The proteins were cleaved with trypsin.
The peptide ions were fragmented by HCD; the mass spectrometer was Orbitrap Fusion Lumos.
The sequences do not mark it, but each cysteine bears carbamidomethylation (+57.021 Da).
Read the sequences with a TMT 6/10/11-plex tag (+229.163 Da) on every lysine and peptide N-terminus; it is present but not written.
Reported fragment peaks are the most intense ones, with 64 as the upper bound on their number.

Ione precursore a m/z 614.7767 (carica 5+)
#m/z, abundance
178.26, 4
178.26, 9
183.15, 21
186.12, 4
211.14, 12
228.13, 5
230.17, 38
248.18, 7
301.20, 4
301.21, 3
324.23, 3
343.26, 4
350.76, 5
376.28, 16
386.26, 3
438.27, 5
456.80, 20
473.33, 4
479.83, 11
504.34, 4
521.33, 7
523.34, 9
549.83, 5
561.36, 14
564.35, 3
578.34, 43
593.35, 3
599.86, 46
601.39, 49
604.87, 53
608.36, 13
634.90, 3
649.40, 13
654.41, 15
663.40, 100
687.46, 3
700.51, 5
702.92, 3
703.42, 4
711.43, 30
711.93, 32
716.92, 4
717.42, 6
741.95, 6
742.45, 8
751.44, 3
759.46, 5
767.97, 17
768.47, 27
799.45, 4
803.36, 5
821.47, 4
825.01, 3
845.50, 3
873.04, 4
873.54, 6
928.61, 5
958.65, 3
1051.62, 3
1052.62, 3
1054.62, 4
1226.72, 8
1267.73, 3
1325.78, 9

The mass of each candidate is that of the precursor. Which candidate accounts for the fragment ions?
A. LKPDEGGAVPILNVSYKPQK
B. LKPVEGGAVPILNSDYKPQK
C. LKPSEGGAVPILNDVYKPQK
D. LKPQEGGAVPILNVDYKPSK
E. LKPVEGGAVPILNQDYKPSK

A; LKPDEGGAVPILNVSYKPQK. b and y ions matched to peaks: 24 for A, 11 for B, 13 for C, 4 for D and 5 for E.

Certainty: 0.99
What each peak is: int(PI-CO) at 183.15; int(PI) at 211.14; int(LN) at 228.13; cleaved tag at 230.17; y3++ at 301.20; int(PIL) at 324.23; b1 at 343.26; b2++ at 350.76; y1 at 376.28; int(PILN) at 438.27; b4++ at 456.80; y4++ at 479.83; y2 at 504.34; b5++ at 521.33; b6++ at 549.83; y5++ at 561.36; b7++ at 578.34; y3 at 601.39; y6++ at 604.87; int(SYK) at 608.36; y7++ at 654.41; b9++ at 663.40; b2 at 700.51; b10-H2O++ at 702.92; b10-H2O++ isotope at 703.42; y8++ at 711.43; y8++ isotope at 711.93; b11-H2O++ at 759.46; y9++ at 767.97; b11++ at 768.47; b12++ at 825.01; y11++ at 873.04; y11++ isotope at 873.54; y4 at 958.65; b8 at 1226.72; b9 at 1325.78